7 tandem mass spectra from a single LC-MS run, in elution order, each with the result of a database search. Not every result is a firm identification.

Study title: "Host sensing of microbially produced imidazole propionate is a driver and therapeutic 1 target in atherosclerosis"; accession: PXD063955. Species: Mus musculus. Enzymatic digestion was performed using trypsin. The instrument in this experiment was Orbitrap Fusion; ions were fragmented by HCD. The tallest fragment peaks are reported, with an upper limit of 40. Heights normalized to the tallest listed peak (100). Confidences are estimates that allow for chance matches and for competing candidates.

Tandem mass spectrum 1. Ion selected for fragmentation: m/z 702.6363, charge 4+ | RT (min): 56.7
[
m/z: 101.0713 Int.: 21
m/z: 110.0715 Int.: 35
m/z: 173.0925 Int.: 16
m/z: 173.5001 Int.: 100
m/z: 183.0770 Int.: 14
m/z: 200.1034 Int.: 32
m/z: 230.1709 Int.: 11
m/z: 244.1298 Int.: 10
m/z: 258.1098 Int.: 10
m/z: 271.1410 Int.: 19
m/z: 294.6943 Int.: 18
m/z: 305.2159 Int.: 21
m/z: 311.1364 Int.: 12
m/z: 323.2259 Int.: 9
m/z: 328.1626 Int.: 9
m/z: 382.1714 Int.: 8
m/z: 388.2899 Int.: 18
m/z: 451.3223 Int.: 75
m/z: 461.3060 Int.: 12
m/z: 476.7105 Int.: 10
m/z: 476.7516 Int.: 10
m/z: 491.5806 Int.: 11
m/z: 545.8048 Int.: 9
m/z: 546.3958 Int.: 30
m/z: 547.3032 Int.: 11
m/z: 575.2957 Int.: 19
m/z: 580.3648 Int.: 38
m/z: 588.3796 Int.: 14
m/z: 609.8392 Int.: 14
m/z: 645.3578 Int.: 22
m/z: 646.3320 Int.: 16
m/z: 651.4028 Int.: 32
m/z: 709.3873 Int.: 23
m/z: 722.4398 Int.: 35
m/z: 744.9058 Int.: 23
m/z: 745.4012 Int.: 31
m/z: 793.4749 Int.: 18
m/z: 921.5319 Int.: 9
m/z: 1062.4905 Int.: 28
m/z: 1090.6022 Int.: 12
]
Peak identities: y(1) +K(+304.21) 451.3223, y(2) +E 580.3648, y(3) +A 651.4028, y(4) +A 722.4398, y(5) +A 793.4749, y(6) +Q 921.5319, b(2) +LK(+304.21) 546.3958, b(7) 1090.6022, b(7)²⁺ 545.8048, b(8)²⁺ +Q 609.8392, b(9)²⁺ +A 645.3578, b(10)²⁺ +Q 709.3873, b(11)²⁺ +A 744.9058, internal-AQA 271.1410, internal-QAQ 328.1626, Imm-Q 101.0713, tag ion 305.2159, b(11)²⁺ iso1 745.4012
Shortlist: {"LK(+304.21)QSAEEQAQAQAQAQAAAEK(+304.21)": "high, 99%"}

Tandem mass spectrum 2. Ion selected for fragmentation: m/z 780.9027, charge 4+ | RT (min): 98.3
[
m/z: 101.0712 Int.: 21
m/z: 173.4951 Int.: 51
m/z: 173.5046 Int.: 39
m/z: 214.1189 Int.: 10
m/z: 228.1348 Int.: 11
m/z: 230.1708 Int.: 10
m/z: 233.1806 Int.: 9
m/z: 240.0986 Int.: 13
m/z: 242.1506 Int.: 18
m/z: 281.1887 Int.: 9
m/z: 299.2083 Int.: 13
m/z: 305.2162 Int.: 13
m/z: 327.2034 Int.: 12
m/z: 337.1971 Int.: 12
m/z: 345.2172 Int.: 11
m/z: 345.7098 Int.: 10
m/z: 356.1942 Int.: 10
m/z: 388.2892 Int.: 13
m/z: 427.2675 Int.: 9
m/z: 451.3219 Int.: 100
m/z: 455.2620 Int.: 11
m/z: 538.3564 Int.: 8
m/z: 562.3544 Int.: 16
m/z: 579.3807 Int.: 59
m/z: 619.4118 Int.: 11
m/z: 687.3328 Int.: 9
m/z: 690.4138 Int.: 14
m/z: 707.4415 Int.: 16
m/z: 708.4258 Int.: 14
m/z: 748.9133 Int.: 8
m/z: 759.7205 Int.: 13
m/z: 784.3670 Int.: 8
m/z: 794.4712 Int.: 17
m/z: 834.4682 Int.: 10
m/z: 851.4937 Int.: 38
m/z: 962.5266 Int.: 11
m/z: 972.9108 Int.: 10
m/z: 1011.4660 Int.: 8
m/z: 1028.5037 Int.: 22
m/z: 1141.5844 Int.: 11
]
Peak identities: y(1) +K(+304.21) 451.3219, y(2) +Q 579.3807, y(3) +Q 707.4415, y(4) +S 794.4712, y(5) +G 851.4937, b(3) +VGG 214.1189, b(4) +L 327.2034, b(5) +Q 455.2620, b(11) 1028.5037, b(12) +I 1141.5844, y(2)-NH3 562.3544, y(3)-NH3 690.4138, y(3)-NH3²⁺ 345.7098, y(5)-NH3 834.4682, y(6)-NH3 962.5266, a(4) 299.2083, a(5) 427.2675, internal-LN 228.1348, internal-LQ 242.1506, internal-NIQ 356.1942, Imm-Q 101.0712, tag ion 305.2162
Shortlist: {"VGGLQGSDSLNIQQNQTSGGSLQGSQQK(+304.21)": "fairly high, 90%"}

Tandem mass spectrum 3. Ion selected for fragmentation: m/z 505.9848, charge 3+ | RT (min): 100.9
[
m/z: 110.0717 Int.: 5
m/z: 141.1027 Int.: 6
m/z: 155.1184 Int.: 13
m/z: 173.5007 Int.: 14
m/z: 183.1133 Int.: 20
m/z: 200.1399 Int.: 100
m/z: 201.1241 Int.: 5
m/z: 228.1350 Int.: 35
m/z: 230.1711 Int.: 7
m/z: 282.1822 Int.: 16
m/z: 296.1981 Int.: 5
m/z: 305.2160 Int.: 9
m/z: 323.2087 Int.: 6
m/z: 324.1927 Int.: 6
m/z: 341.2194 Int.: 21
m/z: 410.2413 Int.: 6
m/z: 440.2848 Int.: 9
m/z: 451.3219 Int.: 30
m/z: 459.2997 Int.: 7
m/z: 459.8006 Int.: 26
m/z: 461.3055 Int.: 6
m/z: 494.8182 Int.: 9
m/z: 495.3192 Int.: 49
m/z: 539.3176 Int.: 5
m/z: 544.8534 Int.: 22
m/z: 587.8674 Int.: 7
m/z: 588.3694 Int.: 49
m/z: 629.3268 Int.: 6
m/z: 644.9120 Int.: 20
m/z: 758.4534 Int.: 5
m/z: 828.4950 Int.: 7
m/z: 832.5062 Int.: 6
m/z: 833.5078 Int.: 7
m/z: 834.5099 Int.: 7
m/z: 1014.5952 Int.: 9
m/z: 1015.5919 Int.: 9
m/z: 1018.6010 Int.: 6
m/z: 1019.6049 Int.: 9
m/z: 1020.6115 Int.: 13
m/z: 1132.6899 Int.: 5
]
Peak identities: y(1) +K(+304.21) 451.3219, y(8)²⁺ 544.8534, y(9)²⁺ +S 588.3694, y(10)²⁺ +L 644.9120, b(3) +LGG 228.1350, b(4) +L 341.2194, b(4)-H2O 323.2087, b(5)-H2O 410.2413, a(3) 200.1399, internal-LS-H2O 183.1133, internal-LS 201.1241, tag ion 305.2160
Shortlist: {"LGGLSISPAGIVK(+304.21)": "low, 45%", "anything else": "low, 55%"}

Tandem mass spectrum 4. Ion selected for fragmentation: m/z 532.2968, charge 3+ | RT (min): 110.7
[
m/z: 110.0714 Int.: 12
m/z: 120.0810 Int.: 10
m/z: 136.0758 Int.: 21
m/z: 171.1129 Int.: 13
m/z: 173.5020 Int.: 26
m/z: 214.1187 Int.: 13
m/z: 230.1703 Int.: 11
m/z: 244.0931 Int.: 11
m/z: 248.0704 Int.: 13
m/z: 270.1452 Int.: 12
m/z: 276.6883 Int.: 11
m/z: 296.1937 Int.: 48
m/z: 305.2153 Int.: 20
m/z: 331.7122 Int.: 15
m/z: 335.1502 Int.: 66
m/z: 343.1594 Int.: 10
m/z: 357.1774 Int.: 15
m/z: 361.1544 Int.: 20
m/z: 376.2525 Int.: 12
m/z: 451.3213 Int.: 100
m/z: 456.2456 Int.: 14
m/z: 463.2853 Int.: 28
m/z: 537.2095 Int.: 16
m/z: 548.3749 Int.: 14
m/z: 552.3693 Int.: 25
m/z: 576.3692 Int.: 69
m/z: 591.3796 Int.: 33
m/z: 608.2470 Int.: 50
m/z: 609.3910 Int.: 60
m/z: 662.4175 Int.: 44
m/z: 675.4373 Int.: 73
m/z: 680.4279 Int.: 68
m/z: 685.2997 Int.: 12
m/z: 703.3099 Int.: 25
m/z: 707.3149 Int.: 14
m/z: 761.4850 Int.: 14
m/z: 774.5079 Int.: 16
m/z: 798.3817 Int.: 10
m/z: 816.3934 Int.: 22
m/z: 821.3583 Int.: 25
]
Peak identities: y(1) +K(+304.21) 451.3213, y(2) +T 552.3693, y(2)²⁺ 276.6883, y(3) +G 609.3910, y(4) +A 680.4279, b(2) +LG 171.1129, b(4) +GE 357.1774, b(5) +V 456.2456, b(7) +SC(+57.02) 703.3099, b(8) +L 816.3934, y(3)-H2O 591.3796, y(3)-H2O²⁺ 296.1937, y(4)-H2O 662.4175, y(4)-H2O²⁺ 331.7122, y(5)-H2O 761.4850, b(7)-H2O 685.2997, b(8)-H2O 798.3817, internal-GGE 244.0931, internal-SC(+57.02) 248.0704, internal-GGEV 343.1594, internal-SC(+57.02)L 361.1544, tag ion 305.2153
Shortlist: {"LGGEVSC(+57.02)LVAGTK(+304.21)": "high, 99%"}

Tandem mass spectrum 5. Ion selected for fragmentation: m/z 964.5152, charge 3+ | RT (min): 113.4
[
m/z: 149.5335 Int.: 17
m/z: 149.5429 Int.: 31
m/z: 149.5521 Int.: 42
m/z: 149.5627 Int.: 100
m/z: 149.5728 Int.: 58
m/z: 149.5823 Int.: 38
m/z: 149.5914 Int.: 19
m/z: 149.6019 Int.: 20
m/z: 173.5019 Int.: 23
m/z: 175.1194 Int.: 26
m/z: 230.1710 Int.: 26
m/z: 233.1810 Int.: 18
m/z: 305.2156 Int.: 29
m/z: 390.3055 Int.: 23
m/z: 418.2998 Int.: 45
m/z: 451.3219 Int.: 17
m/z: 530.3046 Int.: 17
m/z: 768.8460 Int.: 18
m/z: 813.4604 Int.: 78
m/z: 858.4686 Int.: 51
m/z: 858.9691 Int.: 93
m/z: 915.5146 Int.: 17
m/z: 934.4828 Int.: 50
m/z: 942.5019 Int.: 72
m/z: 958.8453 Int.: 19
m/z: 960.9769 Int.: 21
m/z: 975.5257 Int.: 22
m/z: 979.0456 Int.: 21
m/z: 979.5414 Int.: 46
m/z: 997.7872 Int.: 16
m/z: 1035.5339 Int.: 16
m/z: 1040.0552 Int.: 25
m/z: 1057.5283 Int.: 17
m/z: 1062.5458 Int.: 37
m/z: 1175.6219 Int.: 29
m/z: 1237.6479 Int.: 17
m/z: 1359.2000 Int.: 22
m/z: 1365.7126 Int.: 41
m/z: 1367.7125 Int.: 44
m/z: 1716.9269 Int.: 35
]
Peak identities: nothing assigned
Shortlist: unknown

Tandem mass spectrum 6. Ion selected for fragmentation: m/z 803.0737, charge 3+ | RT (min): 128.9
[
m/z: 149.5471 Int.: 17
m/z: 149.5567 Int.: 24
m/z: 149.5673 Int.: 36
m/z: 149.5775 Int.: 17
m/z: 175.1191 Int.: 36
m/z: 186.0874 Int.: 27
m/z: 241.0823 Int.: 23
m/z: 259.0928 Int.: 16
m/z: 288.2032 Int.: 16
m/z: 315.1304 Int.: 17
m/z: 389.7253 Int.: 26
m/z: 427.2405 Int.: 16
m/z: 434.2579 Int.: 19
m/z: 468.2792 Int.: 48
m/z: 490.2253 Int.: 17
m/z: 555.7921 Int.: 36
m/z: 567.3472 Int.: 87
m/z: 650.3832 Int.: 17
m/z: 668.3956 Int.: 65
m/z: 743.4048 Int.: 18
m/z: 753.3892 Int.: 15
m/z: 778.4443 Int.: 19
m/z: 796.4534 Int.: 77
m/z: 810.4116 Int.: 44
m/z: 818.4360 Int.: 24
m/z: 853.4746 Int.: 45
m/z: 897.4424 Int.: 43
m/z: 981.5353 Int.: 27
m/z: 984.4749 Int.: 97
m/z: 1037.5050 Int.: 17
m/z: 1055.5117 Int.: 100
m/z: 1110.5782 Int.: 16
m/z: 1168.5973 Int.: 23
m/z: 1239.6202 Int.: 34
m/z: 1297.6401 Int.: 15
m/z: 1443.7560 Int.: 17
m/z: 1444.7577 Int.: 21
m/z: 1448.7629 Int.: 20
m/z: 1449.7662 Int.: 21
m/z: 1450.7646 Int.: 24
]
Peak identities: y(1) +R 175.1191, y(6) 753.3892, y(7) +G 810.4116, y(8) +S 897.4424, y(9) +S 984.4749, y(10) +A 1055.5117, y(11) +I 1168.5973, y(12) +E 1297.6401, b(1) +(+304.21)-Y 468.2792, b(2) +V 567.3472, b(3) +T 668.3956, b(4) +Q 796.4534, b(5) +G 853.4746, b(6) +Q 981.5353, b(7) +E 1110.5782, b(8) +E 1239.6202, y(10)-H2O 1037.5050, b(3)-H2O 650.3832, b(4)-H2O 778.4443, internal-QG 186.0874, internal-EE-H2O 241.0823, internal-EE 259.0928, internal-GQE 315.1304
Shortlist: {"(+304.21)-YVTQGQEEIASSGTSYLNR": "high, 99%"}

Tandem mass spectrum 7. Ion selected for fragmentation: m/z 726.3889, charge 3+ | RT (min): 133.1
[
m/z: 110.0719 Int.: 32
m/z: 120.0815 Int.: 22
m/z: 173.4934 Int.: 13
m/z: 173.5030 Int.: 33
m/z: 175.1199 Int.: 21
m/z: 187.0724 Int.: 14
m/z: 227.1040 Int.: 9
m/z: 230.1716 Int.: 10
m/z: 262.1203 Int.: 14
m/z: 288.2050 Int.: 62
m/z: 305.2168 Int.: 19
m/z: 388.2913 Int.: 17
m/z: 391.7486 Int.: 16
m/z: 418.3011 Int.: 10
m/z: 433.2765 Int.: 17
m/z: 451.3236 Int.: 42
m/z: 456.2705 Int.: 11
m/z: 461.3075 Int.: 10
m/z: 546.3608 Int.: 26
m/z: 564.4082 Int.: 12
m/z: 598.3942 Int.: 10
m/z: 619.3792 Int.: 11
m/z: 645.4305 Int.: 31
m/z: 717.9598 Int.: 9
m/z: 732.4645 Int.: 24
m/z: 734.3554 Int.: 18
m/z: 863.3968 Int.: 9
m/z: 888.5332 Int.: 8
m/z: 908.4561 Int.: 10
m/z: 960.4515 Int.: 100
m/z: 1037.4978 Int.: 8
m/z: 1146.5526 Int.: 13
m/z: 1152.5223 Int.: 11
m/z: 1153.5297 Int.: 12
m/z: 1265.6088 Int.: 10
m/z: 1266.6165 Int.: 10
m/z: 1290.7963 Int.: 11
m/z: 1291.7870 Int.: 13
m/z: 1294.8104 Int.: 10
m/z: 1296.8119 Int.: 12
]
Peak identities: y(1) +R 175.1199, y(2) +L 288.2050, y(6) 734.3554, y(7) +E 863.3968, y(8) +P 960.4515, y(10) +SV 1146.5526, b(4) 732.4645, internal-K(+304.21)GE 619.3792, tag ion 305.2168
Shortlist: {"LK(+304.21)GEIDASVPEMEADLR": "fairly high, 90%"}